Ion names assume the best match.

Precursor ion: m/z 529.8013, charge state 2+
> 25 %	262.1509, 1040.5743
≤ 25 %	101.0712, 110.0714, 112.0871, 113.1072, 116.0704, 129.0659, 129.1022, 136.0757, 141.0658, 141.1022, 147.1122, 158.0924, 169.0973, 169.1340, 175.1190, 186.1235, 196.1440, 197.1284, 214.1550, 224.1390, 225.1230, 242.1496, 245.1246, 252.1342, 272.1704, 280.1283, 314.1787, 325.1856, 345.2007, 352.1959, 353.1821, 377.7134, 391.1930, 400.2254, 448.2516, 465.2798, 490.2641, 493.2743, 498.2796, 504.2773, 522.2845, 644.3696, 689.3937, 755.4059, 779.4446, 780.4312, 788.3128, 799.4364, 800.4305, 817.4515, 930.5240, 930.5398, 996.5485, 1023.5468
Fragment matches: {"175.1190": "y1 +R", "262.1509": "y2 +S", "391.1930": "y3 +E", "504.2773": "y4 +L", "689.3937": "y5 +K(cam)", "345.2007": "y5²⁺", "817.4515": "y6 +Q", "930.5398": "y7 +L", "242.1496": "b2 +QL", "158.0924": "y1-NH3", "245.1246": "y2-NH3", "799.4364": "y6-H2O", "800.4305": "y6-NH3", "400.2254": "y6-H2O²⁺", "224.1390": "b2-H2O", "225.1230": "b2-NH3", "352.1959": "b3-H2O", "353.1821": "b3-NH3", "779.4446": "b6-H2O", "780.4312": "b6-NH3", "101.0712": "a1", "214.1550": "a2", "112.0871": "immonium R-NH3"}
Rank 1: QLQK(cam)LESR
Est. probability: 0.90
Elemental formula: C44H79N15O15
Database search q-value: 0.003
Observed mass: 1057.588 Da

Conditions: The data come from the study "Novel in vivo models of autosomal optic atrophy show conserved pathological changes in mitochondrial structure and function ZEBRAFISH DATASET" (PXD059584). Sample organism: Danio rerio. Recorded for this sample: material: larval heads. enzyme=trypsin. Acquired on Q Exactive. Multiply charged fragments may be listed at their singly charged m/z, since the data were charge-deconvoluted.